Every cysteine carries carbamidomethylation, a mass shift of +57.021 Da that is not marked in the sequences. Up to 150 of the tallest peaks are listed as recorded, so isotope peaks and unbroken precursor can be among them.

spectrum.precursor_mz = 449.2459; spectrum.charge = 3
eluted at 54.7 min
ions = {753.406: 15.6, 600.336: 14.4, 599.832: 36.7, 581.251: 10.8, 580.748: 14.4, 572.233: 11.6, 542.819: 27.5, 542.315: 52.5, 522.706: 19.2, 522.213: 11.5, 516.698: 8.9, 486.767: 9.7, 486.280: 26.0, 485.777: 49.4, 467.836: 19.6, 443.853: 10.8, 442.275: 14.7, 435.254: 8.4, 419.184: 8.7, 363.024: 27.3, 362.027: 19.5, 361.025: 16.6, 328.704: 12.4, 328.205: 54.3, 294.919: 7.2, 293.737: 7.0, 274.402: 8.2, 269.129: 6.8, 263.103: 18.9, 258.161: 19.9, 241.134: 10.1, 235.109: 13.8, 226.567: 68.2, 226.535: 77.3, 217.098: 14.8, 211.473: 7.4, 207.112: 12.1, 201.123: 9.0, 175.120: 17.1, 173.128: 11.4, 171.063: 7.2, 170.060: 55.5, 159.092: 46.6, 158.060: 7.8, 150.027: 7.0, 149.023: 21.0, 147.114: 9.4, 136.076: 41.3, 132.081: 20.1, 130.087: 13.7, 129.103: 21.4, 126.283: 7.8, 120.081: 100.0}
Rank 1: FDITVDGRPLGR
Assignment confidence: high, 99%
PTMs: none
Precursor error: +0.6 ppm
Backbone bonds with an ion: 7 of 11
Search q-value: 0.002
Observed mass: 1344.716 Da
Order not shown by the fragments: V5-D6, G7-R8, P9-G11
Matched peaks: 120.081 -> imm F, 175.120 -> y1, 235.109 -> a2, 263.103 -> b2, 328.205 -> y6²⁺, 328.704 -> y6²⁺ iso1, 435.254 -> y8²⁺, 442.275 -> y4, 485.777 -> y9²⁺, 486.280 -> y9²⁺ iso1, 542.315 -> y10²⁺, 542.819 -> y10²⁺ iso1, 599.832 -> y11²⁺, 600.336 -> y11²⁺ iso1, 753.406 -> y7-NH3

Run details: The biological material was derived from Fomitopsis pinicola. Proteolytic enzyme: trypsin. These spectra were measured on Orbitrap Exploris 480.